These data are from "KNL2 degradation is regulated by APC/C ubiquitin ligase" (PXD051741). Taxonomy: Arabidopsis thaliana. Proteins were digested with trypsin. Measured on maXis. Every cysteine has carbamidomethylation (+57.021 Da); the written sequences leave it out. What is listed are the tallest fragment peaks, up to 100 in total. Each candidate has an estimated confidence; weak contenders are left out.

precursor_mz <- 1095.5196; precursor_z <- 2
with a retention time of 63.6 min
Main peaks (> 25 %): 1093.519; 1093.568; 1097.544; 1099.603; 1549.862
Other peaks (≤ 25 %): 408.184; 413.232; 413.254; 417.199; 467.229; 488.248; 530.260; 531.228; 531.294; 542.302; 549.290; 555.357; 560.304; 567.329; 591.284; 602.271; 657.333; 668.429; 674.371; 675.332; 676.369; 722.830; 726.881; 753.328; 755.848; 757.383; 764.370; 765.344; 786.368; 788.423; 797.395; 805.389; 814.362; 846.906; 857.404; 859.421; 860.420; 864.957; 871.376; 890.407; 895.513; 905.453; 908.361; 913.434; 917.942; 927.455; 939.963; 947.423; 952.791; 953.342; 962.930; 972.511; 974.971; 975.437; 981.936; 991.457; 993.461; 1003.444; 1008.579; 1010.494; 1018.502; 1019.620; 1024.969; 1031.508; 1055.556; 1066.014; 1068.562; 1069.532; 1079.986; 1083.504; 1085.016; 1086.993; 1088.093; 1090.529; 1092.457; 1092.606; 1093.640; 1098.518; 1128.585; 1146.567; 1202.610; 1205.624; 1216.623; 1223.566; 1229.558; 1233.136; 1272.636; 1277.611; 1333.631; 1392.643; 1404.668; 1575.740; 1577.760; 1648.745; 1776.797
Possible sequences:
1. LLWEN[Deamidated]EAGGVEEADVVEMAK (confidence 80%)
Precursor neutral mass: 2189.025 Da
Identified fragments: 676.369: y6, 1333.631: y13, 1404.668: y14, 1648.745: y16, 413.254: b3, 542.302: b4, 657.333: b5, 786.368: b6, 857.404: b7, 1086.993: p-NH3++